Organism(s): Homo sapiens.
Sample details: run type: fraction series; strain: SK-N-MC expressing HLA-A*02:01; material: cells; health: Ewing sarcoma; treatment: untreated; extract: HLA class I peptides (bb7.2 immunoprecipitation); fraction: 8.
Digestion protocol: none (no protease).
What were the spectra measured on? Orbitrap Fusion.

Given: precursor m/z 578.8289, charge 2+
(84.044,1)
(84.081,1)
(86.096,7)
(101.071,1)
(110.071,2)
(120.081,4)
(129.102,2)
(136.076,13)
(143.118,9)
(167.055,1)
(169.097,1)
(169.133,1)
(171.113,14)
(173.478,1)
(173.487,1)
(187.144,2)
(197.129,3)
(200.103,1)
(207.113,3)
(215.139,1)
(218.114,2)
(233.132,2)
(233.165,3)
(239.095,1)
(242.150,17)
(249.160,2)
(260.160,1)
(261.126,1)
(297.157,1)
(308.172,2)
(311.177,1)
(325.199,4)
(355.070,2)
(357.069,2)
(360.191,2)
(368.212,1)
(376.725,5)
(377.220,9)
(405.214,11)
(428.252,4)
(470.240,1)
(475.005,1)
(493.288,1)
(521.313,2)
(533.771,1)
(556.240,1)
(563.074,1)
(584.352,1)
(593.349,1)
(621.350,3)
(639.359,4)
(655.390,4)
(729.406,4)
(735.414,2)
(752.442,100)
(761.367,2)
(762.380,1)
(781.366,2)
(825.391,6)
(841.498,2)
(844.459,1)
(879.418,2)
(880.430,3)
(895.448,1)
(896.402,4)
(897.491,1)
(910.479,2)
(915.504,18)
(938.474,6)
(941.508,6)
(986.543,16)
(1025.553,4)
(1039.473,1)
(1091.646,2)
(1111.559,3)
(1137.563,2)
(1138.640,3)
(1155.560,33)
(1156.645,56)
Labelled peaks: 260.16 -> y2 | 428.25 -> y4 | 584.35 -> y5 | 655.39 -> y6 | 752.44 -> y7 | 376.73 -> y7++ | 915.50 -> y8 | 986.54 -> y9 | 171.11 -> b2 | 242.15 -> b3 | 405.21 -> b4 | 729.41 -> b7 | 897.49 -> b9 | 1025.55 -> b10 | 735.41 -> y7-NH3 | 368.21 -> y7-NH3++ | 143.12 -> a2 | 377.22 -> a4 | 1156.65 -> p | 169.10 -> int(PA) | 200.10 -> int(AQ) | 297.16 -> int(PAQ) | 325.20 -> int(PAR) | 493.29 -> int(PARPA) | 621.35 -> int(PARPAQ) | 84.04 -> immonium Q-NH3 | 86.10 -> immonium L/I | 101.07 -> immonium Q | 136.08 -> immonium Y
Candidates, best first:
- GLAYPARPAQL (secure, 99%)
Modified residues: none | Molecular formula: C53H85N15O14 | Error: +2.8 ppm | Share of listed intensity explained: 69% | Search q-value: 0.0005 | Source protein: LEM domain-containing protein 2 (LEMD2, Q8NC56) | Taxon: Homo sapiens | Neutral mass: 1155.643 Da | Order taken from the database: G1-L2, P8-A9